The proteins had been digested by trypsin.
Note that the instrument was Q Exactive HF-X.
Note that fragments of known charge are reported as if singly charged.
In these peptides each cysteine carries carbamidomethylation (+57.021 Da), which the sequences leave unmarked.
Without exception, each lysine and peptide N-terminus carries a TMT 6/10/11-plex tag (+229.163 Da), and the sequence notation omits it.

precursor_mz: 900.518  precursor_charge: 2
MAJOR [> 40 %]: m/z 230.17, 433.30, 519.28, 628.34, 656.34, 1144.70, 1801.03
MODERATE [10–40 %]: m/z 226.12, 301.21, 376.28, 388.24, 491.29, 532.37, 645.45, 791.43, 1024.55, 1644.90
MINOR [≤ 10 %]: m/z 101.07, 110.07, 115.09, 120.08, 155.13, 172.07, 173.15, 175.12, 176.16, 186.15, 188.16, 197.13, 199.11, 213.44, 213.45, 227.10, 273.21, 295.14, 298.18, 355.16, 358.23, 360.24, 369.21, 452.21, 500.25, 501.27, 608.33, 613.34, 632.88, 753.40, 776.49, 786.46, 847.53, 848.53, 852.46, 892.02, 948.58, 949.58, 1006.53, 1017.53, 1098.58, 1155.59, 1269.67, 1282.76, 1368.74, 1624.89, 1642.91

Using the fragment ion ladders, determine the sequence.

Given a precursor m/z of 900.518 and a charge of 2+, the neutral mass equals 1799.021 Da.

y series from the C-terminal end, starting value H2O + H+ (19.018):
y1 376.28: +357.26 = K(+229.16)
y2 433.30: +57.02 = G
y3 532.37: +99.07 = V
y4 645.45: +113.08 = L/I
y5 776.49: +131.04 = M
y6 847.53: +71.04 = A
y7 948.58: +101.05 = T
y9 1144.70: +196.12 = perhaps P + V (order unknown)
Between the last y ion and the whole peptide (MH+): 655.33 = a gap, left open

b ladder, read from the N-terminal end, beginning with a proton (1.007):
b1 301.21: +300.20 = A with the terminal +229.16
b2 388.24: +87.03 = S
b3 519.28: +131.04 = M
b4 656.34: +137.06 = H
b5 753.40: +97.06 = P
b6 852.46: +99.06 = V
b8 1024.55: +172.09 = perhaps A + T (order unknown)
b9 1155.59: +131.04 = M

Matched peptide: ASMHPVTAMLVGK. Calculated mass: 1799.020 Da. Note that the steps do not separate L from I.

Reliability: 0.99
Peak annotations:
230.17,tag ion
1144.70,y(9)+
656.34,b(4)+
519.28,b(3)+
628.34,a(4)+
433.30,y(2)+
388.24,b(2)+
376.28,y(1)+
532.37,y(3)+
491.29,a(3)+
645.45,y(4)+
301.21,b(1)+
1024.55,b(8)+
110.07,imm(H)
776.49,y(5)+
1155.59,b(9)+
369.21,int PVTA
948.58,y(7)+
852.46,b(6)+
273.21,a(1)+
500.25,int PVTAM
613.34,int PVTAML
847.53,y(6)+
360.24,a(2)+
753.40,b(5)+
501.27,b(3)-H2O+
298.18,int PVT
197.13,int PV
1006.53,b(8)-H2O+